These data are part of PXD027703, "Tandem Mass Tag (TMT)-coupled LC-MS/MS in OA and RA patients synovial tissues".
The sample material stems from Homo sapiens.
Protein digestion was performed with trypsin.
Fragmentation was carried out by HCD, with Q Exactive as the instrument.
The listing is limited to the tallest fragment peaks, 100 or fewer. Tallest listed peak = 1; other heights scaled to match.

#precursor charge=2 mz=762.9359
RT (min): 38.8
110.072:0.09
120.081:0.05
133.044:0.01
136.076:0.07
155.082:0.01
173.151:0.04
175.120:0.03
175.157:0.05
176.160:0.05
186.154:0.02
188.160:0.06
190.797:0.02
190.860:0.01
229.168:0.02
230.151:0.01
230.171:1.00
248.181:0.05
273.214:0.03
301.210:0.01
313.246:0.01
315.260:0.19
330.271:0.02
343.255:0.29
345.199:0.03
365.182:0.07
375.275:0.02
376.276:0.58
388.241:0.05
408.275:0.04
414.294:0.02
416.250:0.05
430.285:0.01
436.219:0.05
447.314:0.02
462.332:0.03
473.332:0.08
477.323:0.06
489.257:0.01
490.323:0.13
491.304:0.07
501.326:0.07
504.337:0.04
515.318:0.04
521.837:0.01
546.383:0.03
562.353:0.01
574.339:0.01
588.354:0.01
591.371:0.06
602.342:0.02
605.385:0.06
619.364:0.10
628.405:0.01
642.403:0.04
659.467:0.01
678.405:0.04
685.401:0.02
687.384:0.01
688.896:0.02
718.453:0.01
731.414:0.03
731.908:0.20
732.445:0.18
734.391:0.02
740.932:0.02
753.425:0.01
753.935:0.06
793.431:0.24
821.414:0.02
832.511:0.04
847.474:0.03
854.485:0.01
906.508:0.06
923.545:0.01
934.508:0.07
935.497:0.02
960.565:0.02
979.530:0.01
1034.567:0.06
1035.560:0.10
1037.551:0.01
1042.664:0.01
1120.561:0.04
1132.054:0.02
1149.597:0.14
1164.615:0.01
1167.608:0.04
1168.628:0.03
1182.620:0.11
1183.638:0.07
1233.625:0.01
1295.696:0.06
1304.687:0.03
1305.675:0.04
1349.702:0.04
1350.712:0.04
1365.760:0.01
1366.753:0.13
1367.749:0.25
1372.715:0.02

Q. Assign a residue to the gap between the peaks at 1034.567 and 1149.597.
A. Observed 115.030, residue mass 115.027, matched to aspartate (D).

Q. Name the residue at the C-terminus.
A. K (lysine).

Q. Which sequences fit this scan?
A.
- (tmt)-LFTSDLQDK(tmt) [99%]

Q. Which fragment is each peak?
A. immonium F (120.08); cleaved tag (230.17); a1 (315.26); b1 (343.26); y1 (376.28); a2 (462.33); b2 (490.32); y2 (491.30); b3 (591.37); y3-17 (602.34); y3 (619.36); b4 (678.41); y4 (732.45); prec-18(2+) (753.94); b5 (793.43); y5 (847.47); b6 (906.51); y6 (934.51); b7 (1034.57); y7 (1035.56); b8 (1149.60); y8-18 (1164.62); y8 (1182.62)

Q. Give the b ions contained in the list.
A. b1, b2, b3, b4, b5, b6, b7 and b8.

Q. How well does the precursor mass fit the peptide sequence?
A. Computed m/z 762.9373, giving -1.9 ppm error.

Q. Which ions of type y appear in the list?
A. y1, y2, y3, y4, y5, y6, y7 and y8.

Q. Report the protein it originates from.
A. Nucleoporin Nup37 (NUP37, Q8NFH4), residues 106 to 114.